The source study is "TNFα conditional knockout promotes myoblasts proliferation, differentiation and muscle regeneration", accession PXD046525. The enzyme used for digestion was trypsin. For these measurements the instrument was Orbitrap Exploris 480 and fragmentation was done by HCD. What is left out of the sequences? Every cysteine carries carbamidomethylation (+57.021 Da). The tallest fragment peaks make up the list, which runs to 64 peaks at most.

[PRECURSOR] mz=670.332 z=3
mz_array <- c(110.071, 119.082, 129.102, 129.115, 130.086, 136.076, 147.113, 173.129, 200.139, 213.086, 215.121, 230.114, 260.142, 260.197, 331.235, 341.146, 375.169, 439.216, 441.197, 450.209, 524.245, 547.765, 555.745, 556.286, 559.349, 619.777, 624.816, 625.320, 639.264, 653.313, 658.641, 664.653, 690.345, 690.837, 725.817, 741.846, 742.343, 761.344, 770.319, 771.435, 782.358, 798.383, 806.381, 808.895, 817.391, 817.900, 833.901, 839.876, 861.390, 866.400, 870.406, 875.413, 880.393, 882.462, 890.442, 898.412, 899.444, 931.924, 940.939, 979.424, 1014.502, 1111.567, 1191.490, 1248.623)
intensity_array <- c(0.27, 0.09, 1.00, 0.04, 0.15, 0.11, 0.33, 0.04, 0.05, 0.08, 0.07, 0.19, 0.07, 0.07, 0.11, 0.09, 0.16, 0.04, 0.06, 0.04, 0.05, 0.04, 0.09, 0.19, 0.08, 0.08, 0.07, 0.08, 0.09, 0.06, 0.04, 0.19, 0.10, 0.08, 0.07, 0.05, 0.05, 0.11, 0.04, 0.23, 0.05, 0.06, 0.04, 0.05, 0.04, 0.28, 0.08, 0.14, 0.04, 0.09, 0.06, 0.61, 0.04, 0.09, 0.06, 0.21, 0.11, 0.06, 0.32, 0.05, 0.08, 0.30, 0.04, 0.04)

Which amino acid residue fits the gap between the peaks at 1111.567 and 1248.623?
Gap 137.056: histidine (H), residue mass 137.059.

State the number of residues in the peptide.
Residues: 18.

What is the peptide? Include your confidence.
  KMN(+0.98)GTLDHPDQPDLDAIK, highly likely

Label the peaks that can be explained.
147.113 = y1; 260.197 = y2; 331.235 = y3; 559.349 = y5; 771.435 = y7; 1014.502 = y9; 1111.567 = y10; 556.286 = y10 2+; 1248.623 = y11; 624.816 = y11 2+; 817.900 = y15 2+; 875.413 = y16 2+; 940.939 = y17 2+; 260.142 = b2; 375.169 = b3; 761.344 = b7; 898.412 = b8; 555.745 = b10 2+; 619.777 = b11 2+; 725.817 = b13 2+; 782.358 = b14 2+; 839.876 = b15 2+; 931.924 = b17 2+; 129.102 = y1-H2O; 130.086 = y1-NH3; 215.121 = y4-NH3 2+; 882.462 = y8-NH3; 547.765 = y10-NH3 2+; 808.895 = y15-H2O 2+; 880.393 = b8-H2O; 441.197 = b8-NH3 2+; 866.400 = b16-H2O 2+; 664.653 = precursor-NH3 3+; 213.086 = internal-PD; 341.146 = internal-PDQ; 625.320 = internal-PDLDAI; 110.071 = Imm-H

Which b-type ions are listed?
b2, b3, b7, b8, b10, b11, b13, b14, b15 and b17.